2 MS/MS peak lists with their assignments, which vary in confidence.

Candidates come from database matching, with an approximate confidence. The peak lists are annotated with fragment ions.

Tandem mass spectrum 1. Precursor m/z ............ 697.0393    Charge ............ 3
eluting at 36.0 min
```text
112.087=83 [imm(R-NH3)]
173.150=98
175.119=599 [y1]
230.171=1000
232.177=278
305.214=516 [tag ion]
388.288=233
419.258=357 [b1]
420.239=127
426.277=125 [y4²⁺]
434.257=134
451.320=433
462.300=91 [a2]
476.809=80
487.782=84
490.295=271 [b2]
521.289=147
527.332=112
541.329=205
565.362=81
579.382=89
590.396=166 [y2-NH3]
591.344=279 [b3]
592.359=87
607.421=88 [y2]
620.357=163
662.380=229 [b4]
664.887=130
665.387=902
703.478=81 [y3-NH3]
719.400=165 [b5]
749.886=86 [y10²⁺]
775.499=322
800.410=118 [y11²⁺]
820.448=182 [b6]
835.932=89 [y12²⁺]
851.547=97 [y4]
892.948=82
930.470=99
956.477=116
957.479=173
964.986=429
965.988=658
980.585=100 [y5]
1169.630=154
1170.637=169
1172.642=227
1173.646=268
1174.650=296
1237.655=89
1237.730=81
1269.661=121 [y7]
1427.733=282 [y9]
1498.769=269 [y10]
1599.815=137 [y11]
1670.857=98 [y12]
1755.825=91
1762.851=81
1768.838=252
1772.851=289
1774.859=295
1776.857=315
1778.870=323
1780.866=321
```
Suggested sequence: (tmtpro)-NATAGTC(cam)EEMIK(tmtpro)R
Confidence in the match: toss-up, 50%
Other contenders: (tmtpro)-NATAGTC(cam)EEMLK(tmtpro)R (toss-up, 50%)

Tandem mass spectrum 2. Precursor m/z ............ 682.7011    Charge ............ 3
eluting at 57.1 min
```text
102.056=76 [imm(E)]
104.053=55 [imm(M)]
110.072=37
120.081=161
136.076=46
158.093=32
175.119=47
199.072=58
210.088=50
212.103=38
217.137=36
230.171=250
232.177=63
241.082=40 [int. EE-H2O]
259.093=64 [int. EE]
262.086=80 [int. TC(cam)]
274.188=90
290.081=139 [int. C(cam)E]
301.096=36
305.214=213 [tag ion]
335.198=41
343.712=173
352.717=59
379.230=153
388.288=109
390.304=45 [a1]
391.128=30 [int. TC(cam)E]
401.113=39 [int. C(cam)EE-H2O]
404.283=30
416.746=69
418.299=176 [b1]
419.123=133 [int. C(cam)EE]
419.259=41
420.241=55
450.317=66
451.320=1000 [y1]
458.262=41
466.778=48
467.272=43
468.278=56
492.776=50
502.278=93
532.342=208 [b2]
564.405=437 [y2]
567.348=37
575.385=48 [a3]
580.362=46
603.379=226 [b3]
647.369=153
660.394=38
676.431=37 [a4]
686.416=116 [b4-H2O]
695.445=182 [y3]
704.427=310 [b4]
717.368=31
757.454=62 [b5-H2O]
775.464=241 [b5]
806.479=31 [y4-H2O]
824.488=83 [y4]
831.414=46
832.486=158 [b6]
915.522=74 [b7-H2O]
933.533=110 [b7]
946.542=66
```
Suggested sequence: (tmtpro)-LNATAGTC(cam)EEMIK(tmtpro)
Confidence in the match: toss-up, 50%
Other contenders: (tmtpro)-LNATAGTC(cam)EEMLK(tmtpro) (toss-up, 50%)

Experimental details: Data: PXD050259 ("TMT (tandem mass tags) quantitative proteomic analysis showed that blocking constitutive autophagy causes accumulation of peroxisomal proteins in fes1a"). This one is from Arabidopsis thaliana. Conditions of this sample: material: seedlings; medium: MS solid medium. Proteins were digested with trypsin. Measured on Q Exactive HF (HCD).